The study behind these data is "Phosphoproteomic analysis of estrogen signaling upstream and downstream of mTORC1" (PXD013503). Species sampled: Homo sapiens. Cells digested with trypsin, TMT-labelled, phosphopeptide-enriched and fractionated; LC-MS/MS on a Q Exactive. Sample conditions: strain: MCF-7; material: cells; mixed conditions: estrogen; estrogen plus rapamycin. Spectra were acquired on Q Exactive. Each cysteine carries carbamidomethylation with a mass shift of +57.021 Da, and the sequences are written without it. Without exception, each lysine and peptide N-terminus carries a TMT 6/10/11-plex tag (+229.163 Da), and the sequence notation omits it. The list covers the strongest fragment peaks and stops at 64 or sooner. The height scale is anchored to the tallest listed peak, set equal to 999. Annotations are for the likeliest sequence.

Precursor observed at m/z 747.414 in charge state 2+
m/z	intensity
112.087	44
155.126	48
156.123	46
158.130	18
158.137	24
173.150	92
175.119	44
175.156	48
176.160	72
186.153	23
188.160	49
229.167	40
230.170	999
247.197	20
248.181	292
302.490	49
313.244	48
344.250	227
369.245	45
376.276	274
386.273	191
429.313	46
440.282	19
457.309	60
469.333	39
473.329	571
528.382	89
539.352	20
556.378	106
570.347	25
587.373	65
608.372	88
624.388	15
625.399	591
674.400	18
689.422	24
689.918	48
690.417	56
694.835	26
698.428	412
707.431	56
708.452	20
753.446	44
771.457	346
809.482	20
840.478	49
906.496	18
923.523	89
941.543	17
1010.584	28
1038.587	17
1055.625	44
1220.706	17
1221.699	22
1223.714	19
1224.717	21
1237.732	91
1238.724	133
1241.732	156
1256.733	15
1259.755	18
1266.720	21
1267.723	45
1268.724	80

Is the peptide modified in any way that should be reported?
Yes, this peptide carries phosphorylation on S4.

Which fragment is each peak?
376.276: y(1) +K, 473.329: y(2) +P, 587.373: y(3) +N, 674.400: y(4) +S, 771.457: y(5) +P, 386.273: b(1) +R, 457.309: b(2) +A, 556.378: b(3) +V, 570.347: y(3)-NH3, 753.446: y(5)-H2O, 840.478: y(6)-H3PO4, 1010.584: y(8)-H3PO4, 440.282: b(2)-NH3, 539.352: b(3)-NH3, 625.399: b(4)-H3PO4, 809.482: b(6)-H3PO4, 923.523: b(7)-H3PO4, 429.313: a(2), 528.382: a(3), 698.428: parent-H3PO4(2+), 112.087: immonium R-NH3, 230.170: whole tag

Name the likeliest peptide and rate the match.
RAVS(+79.97)PSNPK - high, 99%

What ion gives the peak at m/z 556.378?
What appears at m/z 556.378 is b(3), namely the first 3 residues (RAV), charge 1+.

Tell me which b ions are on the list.
b1, b2 and b3.

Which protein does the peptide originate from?
Ensconsin (MAP7, Q14244), residues 312 to 320.